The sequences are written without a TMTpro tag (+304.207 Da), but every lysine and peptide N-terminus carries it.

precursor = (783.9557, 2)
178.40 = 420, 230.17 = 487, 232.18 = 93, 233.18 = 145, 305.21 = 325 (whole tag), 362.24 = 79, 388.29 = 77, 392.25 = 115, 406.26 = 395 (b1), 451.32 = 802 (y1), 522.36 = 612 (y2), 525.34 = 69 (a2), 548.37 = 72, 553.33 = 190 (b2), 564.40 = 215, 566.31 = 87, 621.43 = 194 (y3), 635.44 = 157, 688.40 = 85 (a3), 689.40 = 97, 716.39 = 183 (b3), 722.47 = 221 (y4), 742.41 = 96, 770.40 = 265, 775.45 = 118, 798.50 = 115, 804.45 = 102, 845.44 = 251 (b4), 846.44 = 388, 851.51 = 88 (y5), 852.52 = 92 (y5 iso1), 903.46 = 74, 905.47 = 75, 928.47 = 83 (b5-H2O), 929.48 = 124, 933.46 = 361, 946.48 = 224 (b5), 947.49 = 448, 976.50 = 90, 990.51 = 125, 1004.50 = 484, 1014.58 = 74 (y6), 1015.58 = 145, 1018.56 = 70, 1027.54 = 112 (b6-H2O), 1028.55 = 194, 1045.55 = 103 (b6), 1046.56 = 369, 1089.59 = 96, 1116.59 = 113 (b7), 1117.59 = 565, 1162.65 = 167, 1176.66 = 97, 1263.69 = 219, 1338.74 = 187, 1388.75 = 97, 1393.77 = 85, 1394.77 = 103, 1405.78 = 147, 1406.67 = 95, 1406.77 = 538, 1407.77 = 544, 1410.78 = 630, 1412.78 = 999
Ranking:
* TFYETVAK - very strong, 99%
Modified residues: only the fixed ones
Chemical formula: C61[13C]14H117N11[15N]4O20
Mass error: +1.2 ppm
Backbone bonds with an ion: 7 of 7
Protein match: Protoplast secreted protein 2 (PST2, Q12335)
Order taken from the database: none

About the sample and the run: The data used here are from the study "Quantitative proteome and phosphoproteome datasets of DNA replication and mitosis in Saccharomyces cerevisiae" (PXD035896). The analysed material came from Saccharomyces cerevisiae. The sample: strain: W303; material: cells; genotype: wild type; medium: YEPD (yeast extract, peptone, glucose); method: TMT isobaric labelling. Digestion of the proteins employed trypsin. Frag. method: HCD.